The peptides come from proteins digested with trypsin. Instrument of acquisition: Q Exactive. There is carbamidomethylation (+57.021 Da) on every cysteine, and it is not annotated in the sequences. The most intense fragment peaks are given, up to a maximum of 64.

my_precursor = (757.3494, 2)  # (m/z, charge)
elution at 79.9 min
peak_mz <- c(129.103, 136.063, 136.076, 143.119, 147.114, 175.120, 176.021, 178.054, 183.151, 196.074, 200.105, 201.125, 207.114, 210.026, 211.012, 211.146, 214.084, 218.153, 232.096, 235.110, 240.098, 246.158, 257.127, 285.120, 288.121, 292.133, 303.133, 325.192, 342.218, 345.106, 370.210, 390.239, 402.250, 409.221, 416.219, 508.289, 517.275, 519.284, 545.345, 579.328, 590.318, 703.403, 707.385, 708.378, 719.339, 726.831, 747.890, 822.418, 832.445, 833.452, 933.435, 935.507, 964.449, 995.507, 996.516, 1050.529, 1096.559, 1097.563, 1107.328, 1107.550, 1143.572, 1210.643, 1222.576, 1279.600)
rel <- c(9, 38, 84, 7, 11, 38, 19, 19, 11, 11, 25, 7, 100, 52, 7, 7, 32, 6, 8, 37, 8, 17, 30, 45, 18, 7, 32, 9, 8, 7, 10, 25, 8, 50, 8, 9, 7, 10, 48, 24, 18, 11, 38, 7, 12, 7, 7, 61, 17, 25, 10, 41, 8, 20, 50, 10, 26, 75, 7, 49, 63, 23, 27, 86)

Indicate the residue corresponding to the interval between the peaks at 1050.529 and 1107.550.
Gap: 57.021 | Match: glycine (G) | Residue mass: 57.021

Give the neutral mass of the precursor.
In daltons, 1512.684, from (m/z − 1.00728) × 2.

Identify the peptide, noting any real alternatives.
- AYGDGDLDQAVYAR [99%]

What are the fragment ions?
y_1 = 175.120, y_2 = 246.158, y_3 = 409.221, y_4 = 508.289, y_5 = 579.328, y_6 = 707.385, y_7 = 822.418, y_8 = 935.507, y_9 = 1050.529, y_10 = 1107.550, y_11 = 1222.576, y_12 = 1279.600, b_2 = 235.110, b_3 = 292.133, a_2 = 207.114, int(QA) = 200.105, int(GDGD) = 345.106, imm. Y = 136.076
Probably co-isolated: GSSALTYELAETAAK, charge 2, m/z 756.38; its peaks: y_1 = 147.114, y_2 = 218.153, b_3 = 232.096, b_4 = 303.133, y_4 = 390.239, b_5 = 416.219, y_5 = 519.284, y_6 = 590.318, y_7 = 703.403, y_8 = 832.445, y_9 = 995.507, y_10 = 1096.559